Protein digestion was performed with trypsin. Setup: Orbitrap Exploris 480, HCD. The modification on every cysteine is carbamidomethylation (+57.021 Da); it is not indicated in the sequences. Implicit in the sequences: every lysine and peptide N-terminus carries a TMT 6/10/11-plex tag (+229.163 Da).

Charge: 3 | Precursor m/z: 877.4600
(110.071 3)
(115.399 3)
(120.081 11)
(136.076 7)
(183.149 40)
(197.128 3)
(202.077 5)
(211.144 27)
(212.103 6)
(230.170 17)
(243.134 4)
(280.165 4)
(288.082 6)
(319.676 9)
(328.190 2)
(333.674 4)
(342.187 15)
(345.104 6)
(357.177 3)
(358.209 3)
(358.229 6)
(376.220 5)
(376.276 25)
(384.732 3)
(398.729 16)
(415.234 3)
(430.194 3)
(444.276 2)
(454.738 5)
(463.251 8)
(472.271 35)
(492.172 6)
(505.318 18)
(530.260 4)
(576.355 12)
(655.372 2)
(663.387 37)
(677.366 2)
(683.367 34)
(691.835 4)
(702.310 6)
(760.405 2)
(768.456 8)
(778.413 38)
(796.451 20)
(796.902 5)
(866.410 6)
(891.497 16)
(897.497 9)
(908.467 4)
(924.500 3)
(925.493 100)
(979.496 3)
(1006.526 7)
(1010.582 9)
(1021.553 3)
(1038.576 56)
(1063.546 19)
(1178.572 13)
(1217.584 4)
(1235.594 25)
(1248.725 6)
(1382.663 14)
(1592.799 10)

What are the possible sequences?
QNPNIEIPIFGN(deam)GDIDSAEK (99%)

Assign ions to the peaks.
{"imm. F": 120.081, "IP-CO internal": 183.149, "IP internal": 211.144, "NP internal": 212.103, "whole tag": 230.170, "IE internal": 243.134, "y(3)-NH3^2": 280.165, "N(deam)GD internal": 288.082, "GN(deam)GD internal": 345.104, "NIE internal": 357.177, "PIF internal": 358.209, "b(1)": 358.229, "y(1)": 376.276, "PIFG internal": 415.234, "a(2)": 444.276, "b(2)": 472.271, "y(2)": 505.318, "PIFGN(deam) internal": 530.260, "y(3)": 576.355, "a(4)": 655.372, "y(4)": 663.387, "b(4)": 683.367, "y(11)^2": 691.835, "y(5)-H2O": 760.405, "a(5)": 768.456, "y(5)": 778.413, "b(5)": 796.451, "y(13)^2": 796.902, "y(6)": 891.497, "a(6)": 897.497, "b(6)-NH3": 908.467, "b(6)": 925.493, "y(7)": 1006.526, "a(7)": 1010.582, "b(7)-NH3": 1021.553, "b(7)": 1038.576, "y(8)": 1063.546, "y(9)": 1178.572, "y(10)-H2O": 1217.584, "y(10)": 1235.594, "b(9)": 1248.725, "y(11)": 1382.663, "y(13)": 1592.799}

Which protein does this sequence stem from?
tRNA-dihydrouridine synthase (dusB, A0AAD0Z0H3, Chryseobacterium indologenes), residues 193 to 212.

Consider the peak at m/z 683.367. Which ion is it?
Assignment for m/z 683.367: b(4), i.e. the first 4 residues (QNPN), charge 1+.

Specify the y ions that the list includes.
y1, y2, y3, y4, y5, y6, y7, y8, y9, y10, y11 and y13.